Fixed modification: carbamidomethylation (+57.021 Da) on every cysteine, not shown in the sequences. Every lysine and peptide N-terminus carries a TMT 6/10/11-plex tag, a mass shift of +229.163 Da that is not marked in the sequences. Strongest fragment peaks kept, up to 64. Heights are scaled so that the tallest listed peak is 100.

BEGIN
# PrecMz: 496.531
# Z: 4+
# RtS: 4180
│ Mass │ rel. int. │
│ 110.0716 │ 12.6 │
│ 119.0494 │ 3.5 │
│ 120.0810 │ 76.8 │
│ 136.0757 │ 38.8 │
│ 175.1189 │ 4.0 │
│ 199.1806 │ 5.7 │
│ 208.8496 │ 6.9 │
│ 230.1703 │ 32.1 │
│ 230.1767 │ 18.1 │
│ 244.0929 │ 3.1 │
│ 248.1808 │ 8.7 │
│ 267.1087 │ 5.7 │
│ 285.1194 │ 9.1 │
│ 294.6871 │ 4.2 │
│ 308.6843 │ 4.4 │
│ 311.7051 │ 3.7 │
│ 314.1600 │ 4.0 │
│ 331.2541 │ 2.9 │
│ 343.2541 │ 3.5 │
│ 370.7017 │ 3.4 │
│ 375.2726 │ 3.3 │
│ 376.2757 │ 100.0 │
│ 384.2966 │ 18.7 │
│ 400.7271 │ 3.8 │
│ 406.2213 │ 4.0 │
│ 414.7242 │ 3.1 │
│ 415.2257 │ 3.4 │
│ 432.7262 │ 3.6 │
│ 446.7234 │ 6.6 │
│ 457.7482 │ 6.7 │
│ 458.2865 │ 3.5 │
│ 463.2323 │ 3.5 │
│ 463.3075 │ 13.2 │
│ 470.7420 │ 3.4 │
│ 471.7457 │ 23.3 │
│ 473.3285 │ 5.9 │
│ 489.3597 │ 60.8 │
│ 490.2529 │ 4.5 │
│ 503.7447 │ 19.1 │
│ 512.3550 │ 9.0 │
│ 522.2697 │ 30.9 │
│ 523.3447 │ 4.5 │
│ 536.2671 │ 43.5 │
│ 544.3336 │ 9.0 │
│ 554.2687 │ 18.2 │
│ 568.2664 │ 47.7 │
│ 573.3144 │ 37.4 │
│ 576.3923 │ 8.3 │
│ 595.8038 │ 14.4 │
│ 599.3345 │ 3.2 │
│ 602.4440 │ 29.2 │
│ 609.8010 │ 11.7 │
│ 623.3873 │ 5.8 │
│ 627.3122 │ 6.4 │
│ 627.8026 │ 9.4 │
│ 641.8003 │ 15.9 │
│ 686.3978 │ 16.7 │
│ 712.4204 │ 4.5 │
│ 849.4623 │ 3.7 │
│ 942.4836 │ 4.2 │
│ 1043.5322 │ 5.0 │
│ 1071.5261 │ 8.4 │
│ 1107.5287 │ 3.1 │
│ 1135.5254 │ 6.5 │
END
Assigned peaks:
376.28	y1
489.36	y2
602.44	y3
308.68	b3^2+
446.72	b5^2+
503.74	b6^2+
1135.53	b7
568.27	b7^2+
641.80	b8^2+
599.33	b3-NH3
942.48	b6-CH4SO
1071.53	b7-CH4SO
1107.53	a7
244.09	int(EN)
120.08	immonium F
230.17	whole tag
First choice: RTEM[Oxidation]ENEFVLIK
ID confidence: high, 99%
Modifications: oxidation on M4; Molecular formula: C82[13C]8H149N19[15N]2O26S; Calculated mass: 1982.0912 Da; Intensity explained: 47%; Cleavages seen: 8 of 11; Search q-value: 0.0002; Protein match: Keratin, type II cytoskeletal 8 (KRT8, P05787); Stretches of unproven order: R1-E3, M4-E5

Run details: The sample was prepared from Homo sapiens. Experimental condition: run type: fraction series; material: cells; fraction: 4. The peptides come from proteins digested with trypsin. The instrument was Q Exactive HF, and the fragmentation method was HCD.